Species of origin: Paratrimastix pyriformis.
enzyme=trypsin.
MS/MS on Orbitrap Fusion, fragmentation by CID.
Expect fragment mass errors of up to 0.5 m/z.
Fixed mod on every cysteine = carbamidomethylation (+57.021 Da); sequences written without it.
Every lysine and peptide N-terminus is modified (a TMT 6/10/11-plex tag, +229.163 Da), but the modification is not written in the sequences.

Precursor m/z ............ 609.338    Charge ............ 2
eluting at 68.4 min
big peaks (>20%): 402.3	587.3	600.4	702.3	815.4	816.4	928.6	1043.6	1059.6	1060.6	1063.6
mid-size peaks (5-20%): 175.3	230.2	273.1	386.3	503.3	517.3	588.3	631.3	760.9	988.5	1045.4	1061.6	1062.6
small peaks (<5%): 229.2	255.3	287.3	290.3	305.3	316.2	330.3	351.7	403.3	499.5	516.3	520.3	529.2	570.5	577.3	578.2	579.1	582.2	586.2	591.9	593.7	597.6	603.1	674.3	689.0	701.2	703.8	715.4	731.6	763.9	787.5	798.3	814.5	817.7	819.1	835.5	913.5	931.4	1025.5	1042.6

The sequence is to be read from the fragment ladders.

Precursor record: m/z 609.338 | charge 2+ | neutral mass 1216.661 Da.

Starting from water plus a proton (19.018), the y series reads from the C-terminus:
y1 175.3: +156.3 = R
y2 290.3: +115.0 = D
y4 516.3: +226.0 = a gap consistent with E + P, or L/I + L/I
y5 587.3: +71.0 = A
y6 715.4: +128.1 = Q
y7 816.4: +101.0 = T
y8 931.4: +115.0 = D
Whole peptide (MH+) minus the last y ion: 286.3 = G with the terminal +229.16

b ladder (N-terminus first), start = proton (1.007):
b1 287.3: +286.3 = G with the terminal +229.16
b2 402.3: +115.0 = D
b3 503.3: +101.0 = T
b4 631.3: +128.0 = Q
b5 702.3: +71.0 = A
b6 815.4: +113.1 = L/I
b7 928.6: +113.2 = L/I
b8 1043.6: +115.0 = D
The last b ion falls 156.1 short of MH+ minus water, which corresponds to R

Record: peptide GDTQALLDR, matched; mass 1216.661 Da, calculated. Note that the steps do not separate L from I.

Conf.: 99%
Peak assignments:
* 175.3 = y1
* 290.3 = y2
* 516.3 = y4
* 587.3 = y5
* 715.4 = y6
* 816.4 = y7
* 931.4 = y8
* 287.3 = b1
* 402.3 = b2
* 503.3 = b3
* 631.3 = b4
* 702.3 = b5
* 815.4 = b6
* 928.6 = b7
* 1043.6 = b8
* 273.1 = y2-NH3
* 386.3 = y3-NH3
* 913.5 = y8-H2O
* 787.5 = a6
* 600.4 = precursor-H2O²⁺
* 588.3 = y5 13C